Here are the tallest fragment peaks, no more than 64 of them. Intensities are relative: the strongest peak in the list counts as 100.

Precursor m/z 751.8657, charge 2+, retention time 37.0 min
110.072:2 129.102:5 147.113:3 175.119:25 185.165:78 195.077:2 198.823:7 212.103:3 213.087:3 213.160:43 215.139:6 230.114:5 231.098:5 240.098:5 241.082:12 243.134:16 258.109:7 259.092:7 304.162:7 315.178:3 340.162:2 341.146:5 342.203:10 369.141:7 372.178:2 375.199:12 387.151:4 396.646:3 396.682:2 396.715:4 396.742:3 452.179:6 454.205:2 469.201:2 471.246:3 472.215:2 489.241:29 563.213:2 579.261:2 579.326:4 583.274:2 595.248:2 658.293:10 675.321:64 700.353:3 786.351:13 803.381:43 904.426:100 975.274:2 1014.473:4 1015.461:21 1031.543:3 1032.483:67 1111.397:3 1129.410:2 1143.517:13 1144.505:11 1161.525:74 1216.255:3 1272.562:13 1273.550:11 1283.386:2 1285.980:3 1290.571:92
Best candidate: VLEEQTQWNAER
Reliability: 0.99
Next best: none in contention
Modifications: none | Molecular formula: C64H99N19O23 | Monoisotopic mass: 1501.7161 Da | Mass error: +0.5 ppm | Explained intensity: 90% | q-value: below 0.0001 | Source protein: Putative cortactin (A0A3Q0KVC0) | Protein positions: 252-263 | Observed mass: 1501.717 Da
Fragment ions: y1 +R (175.119) | y2 +E (304.162) | y3 +A (375.199) | y4 +N (489.241) | y5 +W (675.321) | y6 +Q (803.381) | y7 +T (904.426) | y8 +Q (1032.483) | y9 +E (1161.525) | y10 +E (1290.571) | b2 +VL (213.160) | b3 +E (342.203) | b4 +E (471.246) | b6 +QT (700.353) | y4-NH3 (472.215) | y5-NH3 (658.293) | y6-NH3 (786.351) | y8-NH3 (1015.461) | y9-H2O (1143.517) | y9-NH3 (1144.505) | y10-H2O (1272.562) | y10-NH3 (1273.550) | a2 (185.165) | internal QT-H2O (212.103) | internal LE-CO (215.139) | internal QT (230.114) | internal EE-CO (231.098) | internal EQ-H2O (240.098) | internal EE-H2O (241.082) | internal LE (243.134) | internal EQ (258.109) | internal EE (259.092) | internal EEQ-H2O (369.141) | internal LEE (372.178) | internal EEQ (387.151)

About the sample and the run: This sample is of Schistosoma mansoni origin. Conditions of this sample: material: esophageal fragment; time: adult, 45 days after mouse infection. Proteolysis was carried out with trypsin.